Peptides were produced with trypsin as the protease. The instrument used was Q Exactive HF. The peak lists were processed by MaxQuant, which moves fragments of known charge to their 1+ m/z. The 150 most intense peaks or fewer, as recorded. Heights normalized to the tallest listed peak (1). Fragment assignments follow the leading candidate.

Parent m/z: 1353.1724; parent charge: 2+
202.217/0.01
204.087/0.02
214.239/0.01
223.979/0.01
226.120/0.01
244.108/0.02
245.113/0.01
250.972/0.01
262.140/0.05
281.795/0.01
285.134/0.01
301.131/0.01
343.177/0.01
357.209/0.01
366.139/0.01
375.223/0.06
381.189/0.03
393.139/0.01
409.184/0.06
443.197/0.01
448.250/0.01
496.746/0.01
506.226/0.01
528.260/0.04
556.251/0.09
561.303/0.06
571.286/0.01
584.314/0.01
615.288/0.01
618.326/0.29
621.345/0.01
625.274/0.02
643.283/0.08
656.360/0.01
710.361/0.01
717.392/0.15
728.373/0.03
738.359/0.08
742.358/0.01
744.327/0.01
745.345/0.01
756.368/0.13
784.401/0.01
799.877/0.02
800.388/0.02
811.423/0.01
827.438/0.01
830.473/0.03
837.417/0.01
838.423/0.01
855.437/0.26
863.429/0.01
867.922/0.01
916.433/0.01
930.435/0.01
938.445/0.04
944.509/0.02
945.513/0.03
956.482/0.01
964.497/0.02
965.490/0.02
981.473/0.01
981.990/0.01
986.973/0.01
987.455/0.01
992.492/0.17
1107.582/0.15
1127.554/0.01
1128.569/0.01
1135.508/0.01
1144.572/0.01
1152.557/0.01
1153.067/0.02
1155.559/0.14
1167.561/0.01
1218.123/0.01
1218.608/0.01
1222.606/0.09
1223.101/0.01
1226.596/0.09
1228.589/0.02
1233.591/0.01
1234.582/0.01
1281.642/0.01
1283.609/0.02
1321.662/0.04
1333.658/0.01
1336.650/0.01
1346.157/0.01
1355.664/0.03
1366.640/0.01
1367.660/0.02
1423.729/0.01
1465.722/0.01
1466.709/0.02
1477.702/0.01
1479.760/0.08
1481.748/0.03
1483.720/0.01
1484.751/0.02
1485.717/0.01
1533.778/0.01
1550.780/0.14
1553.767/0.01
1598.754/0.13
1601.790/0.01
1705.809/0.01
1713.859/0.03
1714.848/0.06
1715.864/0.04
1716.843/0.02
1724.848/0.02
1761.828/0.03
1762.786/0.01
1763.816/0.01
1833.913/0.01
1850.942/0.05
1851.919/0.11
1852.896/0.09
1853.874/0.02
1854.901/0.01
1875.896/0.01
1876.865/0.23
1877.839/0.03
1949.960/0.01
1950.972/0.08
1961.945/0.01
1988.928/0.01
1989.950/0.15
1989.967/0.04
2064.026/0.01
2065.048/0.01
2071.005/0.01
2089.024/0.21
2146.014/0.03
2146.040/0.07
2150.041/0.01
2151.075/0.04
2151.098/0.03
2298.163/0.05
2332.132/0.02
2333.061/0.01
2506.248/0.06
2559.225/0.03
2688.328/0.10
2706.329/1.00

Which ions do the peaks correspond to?
| m/z | ion |
|---|---|
| 262.140 | y2 |
| 375.223 | y3 |
| 561.303 | y4 |
| 618.326 | y5 |
| 717.392 | y6 |
| 830.473 | y7 |
| 944.509 | y8 |
| 1107.582 | y9 |
| 1222.606 | y10 |
| 1321.662 | y11 |
| 1479.760 | y13 |
| 1550.780 | y14 |
| 1713.859 | y15 |
| 1949.960 | y17 |
| 409.184 | b4 |
| 556.251 | b5 |
| 643.283 | b6 |
| 756.368 | b7 |
| 855.437 | b8 |
| 992.492 | b9 |
| 1155.559 | b10 |
| 1226.596 | b11 |
| 1283.609 | b12 |
| 1483.720 | b14 |
| 742.358 | b14^2+ |
| 1598.754 | b15 |
| 799.877 | b15^2+ |
| 1761.828 | b16 |
| 938.445 | b17^2+ |
| 1988.928 | b18 |
| 2559.225 | b23 |
| 357.209 | y3-18 |
| 1533.778 | y14-17 |
| 625.274 | b6-18 |
| 738.359 | b7-18 |
| 837.417 | b8-18 |
| 1366.640 | b13-18 |
| 1465.722 | b14-18 |
| 2071.005 | b19-17 |
| 381.189 | a4 |
| 615.288 | a6 |
| 728.373 | a7 |
| 827.438 | a8 |
| 964.497 | a9 |
| 244.108 | internal GW |
| 285.134 | internal HF |
| 301.131 | internal HY |
| 343.177 | internal VGW |
| 393.139 | internal DYN |
| 506.226 | internal DYNI |
| 245.113 | internal GW iso1 |
| 838.423 | b8-18 iso1 |

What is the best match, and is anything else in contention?
AEAHFSLVHYAGTVDYNIVGWLDK
Probability: 0.99
Not ruled out: none

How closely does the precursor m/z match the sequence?
The theoretical m/z is 1353.1716, which gives an error of +0.6 ppm.

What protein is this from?
Myosin heavy chain, fast skeletal muscle (zgc:66156, A0AB32TF38), residues 575 to 598 (not unique: other genes encoding it, 3).

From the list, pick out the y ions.
y2, y3, y4, y5, y6, y7, y8, y9, y10, y11, y13, y14, y15 and y17.

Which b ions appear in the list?
b4, b5, b6, b7, b8, b9, b10, b11, b12, b14, b15, b16, b17, b18 and b23.